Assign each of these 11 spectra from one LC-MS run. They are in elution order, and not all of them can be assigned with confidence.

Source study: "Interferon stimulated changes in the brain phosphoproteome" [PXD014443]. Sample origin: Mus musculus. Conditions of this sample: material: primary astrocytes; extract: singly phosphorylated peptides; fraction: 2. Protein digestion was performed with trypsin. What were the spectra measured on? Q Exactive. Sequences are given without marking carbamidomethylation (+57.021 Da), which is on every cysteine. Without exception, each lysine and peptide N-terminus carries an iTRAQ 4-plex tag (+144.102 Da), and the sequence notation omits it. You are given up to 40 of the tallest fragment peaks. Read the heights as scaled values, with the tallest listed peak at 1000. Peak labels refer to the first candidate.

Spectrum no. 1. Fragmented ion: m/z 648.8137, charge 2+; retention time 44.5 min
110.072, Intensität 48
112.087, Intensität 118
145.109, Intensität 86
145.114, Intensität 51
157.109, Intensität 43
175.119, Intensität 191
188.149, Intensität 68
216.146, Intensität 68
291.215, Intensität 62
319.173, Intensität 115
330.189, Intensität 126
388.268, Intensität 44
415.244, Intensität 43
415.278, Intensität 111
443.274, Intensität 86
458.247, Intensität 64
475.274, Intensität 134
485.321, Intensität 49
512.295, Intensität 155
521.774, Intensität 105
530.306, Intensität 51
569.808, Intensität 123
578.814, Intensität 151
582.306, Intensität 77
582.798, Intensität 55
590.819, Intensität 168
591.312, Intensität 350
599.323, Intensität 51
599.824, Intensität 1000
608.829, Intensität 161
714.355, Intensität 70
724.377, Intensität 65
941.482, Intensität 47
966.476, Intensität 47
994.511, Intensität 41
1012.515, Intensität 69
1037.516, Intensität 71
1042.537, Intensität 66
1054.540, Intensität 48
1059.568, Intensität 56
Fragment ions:
mz,ion
175.12,y1 +R
319.17,y3 +GS
475.27,y4 +R
216.15,b1 +A
330.19,b2 +N
443.27,b3 +L
157.11,y1-H2O
458.25,y4-NH3
512.30,b4-H3PO4
724.38,b6-H3PO4
188.15,a1
415.28,a3
599.82,parent-H3PO4(2+)
112.09,immonium R-NH3
145.11,tag ion
Possible sequences:
1. ANLS(+79.97)PDRGSR [confident]
Theoretical neutral mass: 1295.6105 Da
Organism: Mus musculus
Precursor neutral mass: 1295.613 Da

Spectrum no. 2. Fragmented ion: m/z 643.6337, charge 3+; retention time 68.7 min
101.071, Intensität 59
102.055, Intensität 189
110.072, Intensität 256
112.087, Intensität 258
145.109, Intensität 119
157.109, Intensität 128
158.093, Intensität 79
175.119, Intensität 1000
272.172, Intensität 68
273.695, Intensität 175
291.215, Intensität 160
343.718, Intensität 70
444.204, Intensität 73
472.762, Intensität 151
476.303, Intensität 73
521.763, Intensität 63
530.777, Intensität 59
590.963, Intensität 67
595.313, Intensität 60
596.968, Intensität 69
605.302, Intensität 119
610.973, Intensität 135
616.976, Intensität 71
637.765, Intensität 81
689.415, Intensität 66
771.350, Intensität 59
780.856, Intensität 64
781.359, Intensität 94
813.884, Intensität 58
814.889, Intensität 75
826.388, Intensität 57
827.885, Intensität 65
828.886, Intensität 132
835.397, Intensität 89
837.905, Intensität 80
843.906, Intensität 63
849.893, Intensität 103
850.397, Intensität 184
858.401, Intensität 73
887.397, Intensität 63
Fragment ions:
mz,ion
175.12,y1 +R
343.72,y5(2+)
472.76,y7(2+) +EE
157.11,y1-H2O
158.09,y1-NH3
521.76,y8-NH3(2+)
887.40,b7-H3PO4
444.20,b7-H3PO4(2+)
637.77,b10-H3PO4(2+)
828.89,b13-H3PO4(2+)
610.97,parent-H3PO4(3+)
102.06,immonium E
112.09,immonium R-NH3
145.11,tag ion
Possible sequences:
1. S(+79.97)SGREEDEEELLRR [tentative]
2. SS(+79.97)GREEDEEELLRR [tentative]
Organism: Mus musculus
Precursor neutral mass: 1927.879 Da

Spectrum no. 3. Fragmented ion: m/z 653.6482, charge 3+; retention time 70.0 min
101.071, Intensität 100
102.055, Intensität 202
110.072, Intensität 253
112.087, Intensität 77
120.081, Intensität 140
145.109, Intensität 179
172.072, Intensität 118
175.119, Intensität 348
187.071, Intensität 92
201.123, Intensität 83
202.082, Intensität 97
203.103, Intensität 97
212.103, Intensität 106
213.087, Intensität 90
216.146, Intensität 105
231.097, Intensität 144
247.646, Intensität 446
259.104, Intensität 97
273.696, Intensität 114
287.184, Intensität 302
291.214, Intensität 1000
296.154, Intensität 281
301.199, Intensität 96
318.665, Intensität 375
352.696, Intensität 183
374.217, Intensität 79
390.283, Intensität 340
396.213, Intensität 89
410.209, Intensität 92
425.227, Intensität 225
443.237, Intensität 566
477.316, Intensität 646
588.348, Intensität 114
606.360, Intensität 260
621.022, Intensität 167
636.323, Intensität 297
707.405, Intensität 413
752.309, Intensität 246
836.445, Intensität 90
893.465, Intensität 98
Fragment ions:
mz,ion
291.21,y1 +K
390.28,y2 +V
477.32,y3 +S
606.36,y4 +E
707.41,y5 +T
836.45,y6 +E
893.47,y7 +G
216.15,b1 +A
287.18,b2 +A
374.22,b3 +S
752.31,b6 +S(+79.97)PN
588.35,y4-H2O
443.24,b4-H3PO4
172.07,internal NG
187.07,internal GE
201.12,internal LS
202.08,internal SN
203.10,internal ET-CO
212.10,internal PN
213.09,internal ET-H2O
231.10,internal ET
259.10,internal SNG
102.06,immonium E
145.11,tag ion
Possible sequences:
1. AASS(+79.97)PNLSNGETESVK [confident]
Theoretical neutral mass: 1957.9238 Da
Precursor neutral mass: 1957.923 Da

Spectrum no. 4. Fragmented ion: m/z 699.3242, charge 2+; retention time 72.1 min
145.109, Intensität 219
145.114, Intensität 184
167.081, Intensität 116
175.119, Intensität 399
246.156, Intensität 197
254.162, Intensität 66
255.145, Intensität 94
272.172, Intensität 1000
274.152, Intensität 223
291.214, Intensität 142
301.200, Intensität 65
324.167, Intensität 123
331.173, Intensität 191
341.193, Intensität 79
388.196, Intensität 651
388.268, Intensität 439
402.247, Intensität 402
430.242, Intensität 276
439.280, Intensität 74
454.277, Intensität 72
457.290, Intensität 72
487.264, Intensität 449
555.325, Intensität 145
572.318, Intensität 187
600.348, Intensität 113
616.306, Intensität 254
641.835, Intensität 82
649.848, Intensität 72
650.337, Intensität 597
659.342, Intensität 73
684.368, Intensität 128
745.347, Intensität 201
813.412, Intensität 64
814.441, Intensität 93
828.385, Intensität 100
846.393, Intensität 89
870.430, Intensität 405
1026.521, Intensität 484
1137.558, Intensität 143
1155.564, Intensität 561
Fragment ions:
mz,ion
175.12,y1 +R
272.17,y2 +P
274.15,b1 +E
331.17,b2 +G
430.24,b3 +V
487.26,b4 +G
616.31,b5 +E
745.35,b6 +E
846.39,b7 +T
254.16,y2-H2O
255.15,y2-NH3
341.19,y3-H3PO4
454.28,y4-H3PO4
555.33,y5-H3PO4
684.37,y6-H3PO4
813.41,y7-H3PO4
870.43,y8-H3PO4
1026.52,y10-H3PO4
828.39,b7-H2O
246.16,a1
402.25,a3
650.34,parent-H3PO4(2+)
145.11,tag ion
Possible sequences:
1. EGVGEETLS(+79.97)PR [confident]
Theoretical neutral mass: 1396.6357 Da
Organism: Mus musculus
Precursor neutral mass: 1396.634 Da

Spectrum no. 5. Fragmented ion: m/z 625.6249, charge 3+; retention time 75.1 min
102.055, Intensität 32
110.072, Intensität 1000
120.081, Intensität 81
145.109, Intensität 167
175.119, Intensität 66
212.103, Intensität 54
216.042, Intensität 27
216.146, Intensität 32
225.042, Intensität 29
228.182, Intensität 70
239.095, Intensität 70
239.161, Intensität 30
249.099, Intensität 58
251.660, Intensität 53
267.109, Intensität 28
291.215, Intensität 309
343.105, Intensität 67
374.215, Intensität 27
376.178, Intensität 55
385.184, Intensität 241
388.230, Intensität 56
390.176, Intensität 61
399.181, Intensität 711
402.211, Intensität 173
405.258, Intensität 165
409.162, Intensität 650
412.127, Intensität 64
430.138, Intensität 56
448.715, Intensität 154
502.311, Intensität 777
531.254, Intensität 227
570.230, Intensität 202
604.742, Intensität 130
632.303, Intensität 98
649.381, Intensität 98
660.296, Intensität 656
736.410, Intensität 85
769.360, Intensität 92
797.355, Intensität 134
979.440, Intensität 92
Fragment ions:
mz,ion
291.22,y1 +K
405.26,y2 +N
502.31,y3 +P
251.66,y3(2+)
649.38,y4 +F
736.41,y5 +S
979.44,y6 +Y(+79.97)
216.15,b1 +A
402.21,b3 +GE
531.25,b4 +E
660.30,b5 +E
797.36,b6 +H
399.18,b6(2+)
448.72,b7(2+) +V
570.23,b8(2+) +Y(+79.97)
388.23,y2-NH3
390.18,b6-H2O(2+)
604.74,b9-H2O(2+)
374.22,a3
632.30,a5
769.36,a6
212.10,internal PN
249.10,internal EH-H2O
267.11,internal EH
343.11,internal VY(+79.97)
412.13,internal VY(+79.97)S-H2O
430.14,internal VY(+79.97)S
102.06,immonium E
110.07,immonium H
120.08,immonium F
216.04,immonium Y(ph)
145.11,tag ion
Possible sequences:
1. AGEEEHVY(+79.97)SFPNK [confident]
Theoretical neutral mass: 1873.8491 Da
Organism: Mus musculus
Precursor neutral mass: 1873.853 Da

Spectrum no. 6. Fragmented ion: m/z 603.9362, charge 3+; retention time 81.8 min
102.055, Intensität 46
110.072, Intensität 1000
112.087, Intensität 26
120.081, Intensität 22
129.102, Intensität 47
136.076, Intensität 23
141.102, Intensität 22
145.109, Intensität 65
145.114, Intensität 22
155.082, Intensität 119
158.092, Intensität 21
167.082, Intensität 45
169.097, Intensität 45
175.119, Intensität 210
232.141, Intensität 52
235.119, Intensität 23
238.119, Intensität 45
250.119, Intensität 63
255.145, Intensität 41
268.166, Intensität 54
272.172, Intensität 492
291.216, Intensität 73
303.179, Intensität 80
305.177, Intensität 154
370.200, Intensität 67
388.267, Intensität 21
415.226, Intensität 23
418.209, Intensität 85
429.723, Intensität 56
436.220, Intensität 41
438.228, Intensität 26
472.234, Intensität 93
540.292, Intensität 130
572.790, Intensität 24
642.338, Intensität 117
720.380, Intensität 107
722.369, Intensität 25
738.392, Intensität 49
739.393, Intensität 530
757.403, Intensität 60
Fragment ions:
mz,ion
175.12,y1 +R
272.17,y2 +P
232.14,b1 +S
303.18,b2 +A
158.09,y1-NH3
255.15,y2-NH3
472.23,y4-H3PO4
642.34,y6-H3PO4
739.39,y7-H3PO4
370.20,y7-H3PO4(2+)
540.29,b5-H3PO4
738.39,b7-H3PO4
438.23,b8-H3PO4(2+)
141.10,internal AP-CO
155.08,internal PG
169.10,internal AP
235.12,internal HP
268.17,internal PGL
110.07,immonium H
112.09,immonium R-NH3
145.11,tag ion
Possible sequences:
1. SAPAS(+79.97)PTHPGLMS(+79.97)PR [fairly confident]
2. SAPASPT(+79.97)HPGLMS(+79.97)PR [doubtful]
Theoretical neutral mass: 1808.7804 Da
Organism: Mus musculus
Precursor neutral mass: 1808.787 Da

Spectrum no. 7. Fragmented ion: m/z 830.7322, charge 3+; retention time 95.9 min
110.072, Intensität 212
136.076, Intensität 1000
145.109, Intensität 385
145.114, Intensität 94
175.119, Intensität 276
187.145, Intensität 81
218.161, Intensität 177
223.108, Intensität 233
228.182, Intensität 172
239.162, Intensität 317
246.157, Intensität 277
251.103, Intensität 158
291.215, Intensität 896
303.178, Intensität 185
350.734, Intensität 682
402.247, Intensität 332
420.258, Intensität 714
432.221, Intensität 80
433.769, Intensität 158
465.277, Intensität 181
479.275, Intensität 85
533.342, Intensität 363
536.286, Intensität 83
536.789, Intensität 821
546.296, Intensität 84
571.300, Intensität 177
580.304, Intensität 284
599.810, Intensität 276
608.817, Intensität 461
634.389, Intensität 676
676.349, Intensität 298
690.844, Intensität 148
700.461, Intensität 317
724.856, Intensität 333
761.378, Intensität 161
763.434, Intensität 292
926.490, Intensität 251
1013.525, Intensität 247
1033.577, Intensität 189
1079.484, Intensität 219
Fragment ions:
mz,ion
291.22,y1 +K
420.26,y2 +E
533.34,y3 +I
634.39,y4 +T
763.43,y5 +E
926.49,y6 +Y
1013.53,y7 +S
246.16,b1 +T
402.25,y2-H2O
700.46,b4-H3PO4
350.73,b4-H3PO4(2+)
479.28,b6-H3PO4(2+)
536.79,b7-H3PO4(2+)
580.30,b8-H3PO4(2+)
608.82,b9-H3PO4(2+)
218.16,a1
223.11,internal YS-CO
251.10,internal YS
136.08,immonium Y
145.11,tag ion
Possible sequences:
1. TIKS(+79.97)PCDSGYSYETIEK [confident]
Theoretical neutral mass: 2489.1762 Da
Organism: Mus musculus
Precursor neutral mass: 2489.175 Da

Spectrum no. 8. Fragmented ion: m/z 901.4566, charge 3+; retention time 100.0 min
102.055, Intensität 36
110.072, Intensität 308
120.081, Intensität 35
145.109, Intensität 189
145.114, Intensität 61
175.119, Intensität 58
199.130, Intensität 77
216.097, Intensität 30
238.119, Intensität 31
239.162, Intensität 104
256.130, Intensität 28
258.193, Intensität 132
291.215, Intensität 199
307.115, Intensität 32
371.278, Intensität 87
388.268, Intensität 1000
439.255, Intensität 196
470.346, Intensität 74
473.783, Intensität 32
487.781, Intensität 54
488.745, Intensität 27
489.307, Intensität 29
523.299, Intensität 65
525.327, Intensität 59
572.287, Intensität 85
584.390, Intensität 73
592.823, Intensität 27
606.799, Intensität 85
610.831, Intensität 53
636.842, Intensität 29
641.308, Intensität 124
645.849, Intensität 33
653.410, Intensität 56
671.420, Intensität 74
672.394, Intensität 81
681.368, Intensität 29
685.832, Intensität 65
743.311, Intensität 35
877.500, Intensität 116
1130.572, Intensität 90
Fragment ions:
mz,ion
291.22,y1 +K
388.27,y2 +P
525.33,y3 +H
672.39,y4 +F
1130.57,y8
258.19,b1 +I
371.28,b2 +I
470.35,b3 +V
584.39,b4 +N
671.42,b5 +S
572.29,b9(2+)
653.41,b5-H2O
877.50,b7-H3PO4
439.26,b7-H3PO4(2+)
487.78,b8-H3PO4(2+)
523.30,b9-H3PO4(2+)
606.80,b10-H2O(2+)
645.85,b12-H3PO4(2+)
685.83,b12-H2O(2+)
681.37,b13-H3PO4(2+)
216.10,internal SQ
238.12,internal PAS-H2O
256.13,internal PAS
110.07,immonium H
120.08,immonium F
145.11,tag ion
Possible sequences:
1. IIVNSHS(+79.97)PASSAAISQQDFHPK [fairly confident]
Theoretical neutral mass: 2701.3469 Da
Organism: Mus musculus
Precursor neutral mass: 2701.348 Da

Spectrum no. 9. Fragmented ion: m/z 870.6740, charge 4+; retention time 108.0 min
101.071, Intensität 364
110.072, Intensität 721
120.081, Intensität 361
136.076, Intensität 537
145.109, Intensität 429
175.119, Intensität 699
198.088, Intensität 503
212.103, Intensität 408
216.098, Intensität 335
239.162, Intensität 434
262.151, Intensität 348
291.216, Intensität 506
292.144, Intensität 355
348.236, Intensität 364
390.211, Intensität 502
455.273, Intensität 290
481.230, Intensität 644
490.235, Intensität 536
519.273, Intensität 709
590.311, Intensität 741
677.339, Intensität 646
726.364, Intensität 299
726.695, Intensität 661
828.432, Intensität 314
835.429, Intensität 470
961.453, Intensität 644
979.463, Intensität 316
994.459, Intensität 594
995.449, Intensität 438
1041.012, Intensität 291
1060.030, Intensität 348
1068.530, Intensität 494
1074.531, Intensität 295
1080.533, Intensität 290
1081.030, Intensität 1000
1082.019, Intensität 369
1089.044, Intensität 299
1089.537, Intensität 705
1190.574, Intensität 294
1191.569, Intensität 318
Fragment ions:
mz,ion
175.12,y1 +R
262.15,y2 +S
390.21,y3 +Q
994.46,y9
1190.57,y11 +PV
292.14,b1 +M(+15.99)
519.27,b3 +VQ
590.31,b4 +A
677.34,b5 +S
979.46,b8 +SQS
1089.04,y20-H3PO4(2+)
455.27,b3-CH4SO
828.43,b7-CH4SO
961.45,b8-H2O
1074.53,b9-H2O
101.07,immonium Q
120.08,immonium F
145.11,tag ion
1089.54,y20-H3PO4(2+)+i
1191.57,y11+i
Possible sequences:
1. M(+15.99)VQASSQSLLPPAQDRPRS(+79.97)PVPSAFSDQSR [fairly confident]
Theoretical neutral mass: 3478.6786 Da
Organism: Mus musculus
Precursor neutral mass: 3478.667 Da

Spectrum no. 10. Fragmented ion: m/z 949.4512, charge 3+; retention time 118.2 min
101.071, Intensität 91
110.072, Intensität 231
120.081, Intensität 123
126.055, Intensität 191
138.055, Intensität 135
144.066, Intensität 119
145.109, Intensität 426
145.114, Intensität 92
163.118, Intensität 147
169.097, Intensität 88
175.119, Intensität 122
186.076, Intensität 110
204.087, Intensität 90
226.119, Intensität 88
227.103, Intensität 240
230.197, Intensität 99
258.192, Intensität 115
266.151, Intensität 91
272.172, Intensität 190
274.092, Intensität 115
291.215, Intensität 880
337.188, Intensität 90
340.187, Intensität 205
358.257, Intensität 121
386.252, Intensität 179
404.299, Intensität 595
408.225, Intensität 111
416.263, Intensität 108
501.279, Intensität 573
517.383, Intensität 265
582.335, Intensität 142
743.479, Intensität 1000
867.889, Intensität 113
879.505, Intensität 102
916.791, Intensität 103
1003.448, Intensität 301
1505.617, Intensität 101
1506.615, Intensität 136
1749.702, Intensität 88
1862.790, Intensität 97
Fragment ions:
mz,ion
291.22,y1 +K
404.30,y2 +I
517.38,y3 +I
743.48,y5 +PE
258.19,b1 +L
386.25,b3 +GA
501.28,b4 +D
867.89,b15-H3PO4(2+)
1003.45,b18-H3PO4(2+)
230.20,a1
358.26,a3
916.79,parent-H3PO4(3+)
227.10,internal PE
340.19,internal PEI
120.08,immonium F
145.11,tag ion
Possible sequences:
1. LGADES(+79.97)EEEGRSFSNVGDPEIIK [leaning]
2. LGADESEEEGRSFS(+79.97)NVGDPEIIK [doubtful]
3. LGADESEEEGRS(+79.97)FSNVGDPEIIK [doubtful]
Organism: Mus musculus
Precursor neutral mass: 2845.332 Da

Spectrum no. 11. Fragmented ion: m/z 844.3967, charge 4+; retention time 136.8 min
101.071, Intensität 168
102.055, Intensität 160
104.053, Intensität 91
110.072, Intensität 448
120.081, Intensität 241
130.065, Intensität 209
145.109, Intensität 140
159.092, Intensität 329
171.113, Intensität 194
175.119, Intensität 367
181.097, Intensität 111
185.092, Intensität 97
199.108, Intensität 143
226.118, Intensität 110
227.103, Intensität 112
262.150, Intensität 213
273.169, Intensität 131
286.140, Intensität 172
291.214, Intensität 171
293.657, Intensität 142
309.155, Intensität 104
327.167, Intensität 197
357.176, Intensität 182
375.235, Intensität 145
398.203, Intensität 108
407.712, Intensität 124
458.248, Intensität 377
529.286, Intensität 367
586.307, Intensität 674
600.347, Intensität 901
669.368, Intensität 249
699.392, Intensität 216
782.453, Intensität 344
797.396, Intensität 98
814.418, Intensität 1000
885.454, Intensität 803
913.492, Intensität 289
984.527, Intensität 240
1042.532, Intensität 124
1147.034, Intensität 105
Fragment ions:
mz,ion
175.12,y1 +R
262.15,y2 +S
375.24,y3 +L
600.35,y5 +PQ
273.17,b1 +Q
458.25,b3 +GQ
529.29,b4 +A
586.31,b5 +G
699.39,b6 +L
814.42,b7 +D
885.45,b8 +A
984.53,b9 +V
669.37,y6-H3PO4
782.45,y7-H3PO4
913.49,y8-H3PO4
1042.53,y9-H3PO4
1147.03,y20-H3PO4(2+)
797.40,b7-NH3
171.11,internal GL
181.10,internal PT-H2O
199.11,internal PT
226.12,internal PQ
286.14,internal GLD
309.16,internal PTQ-H2O
327.17,internal PTQ
357.18,internal AGLD
398.20,internal PTQA
101.07,immonium Q
102.06,immonium E
104.05,immonium M
110.07,immonium H
159.09,immonium W
145.11,tag ion
Possible sequences:
1. QGQAGLDAVPTQAATHDNEWEMLS(+79.97)PQLSR [confident]
Theoretical neutral mass: 3373.5520 Da
Organism: Mus musculus
Precursor neutral mass: 3373.558 Da